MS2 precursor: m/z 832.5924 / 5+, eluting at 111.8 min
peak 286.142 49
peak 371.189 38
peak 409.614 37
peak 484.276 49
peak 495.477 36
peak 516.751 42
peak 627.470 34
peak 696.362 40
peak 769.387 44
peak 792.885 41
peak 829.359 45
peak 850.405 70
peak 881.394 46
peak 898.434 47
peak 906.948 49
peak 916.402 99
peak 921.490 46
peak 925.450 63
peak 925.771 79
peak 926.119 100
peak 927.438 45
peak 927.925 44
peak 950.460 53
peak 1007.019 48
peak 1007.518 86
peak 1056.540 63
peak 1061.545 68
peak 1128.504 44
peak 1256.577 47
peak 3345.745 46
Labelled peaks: y7 (769.387) | y8 +E (898.434) | y16++ (927.438) | y23+++ (850.405) | y25+++ +PQ (925.450) | b7 (829.359) | b8 +S (916.402) | y8-NH3 (881.394)
First choice: GDGRQEWSPWSVPQTGHSTLVPHEWTTGFEGYSLSSR (prob. 0.60); else other (prob. 0.40)
Precursor neutral mass: 4157.926 Da

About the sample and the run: This one is from Mus musculus. Cleavage enzyme: trypsin. Setup: Orbitrap Exploris 480, HCD.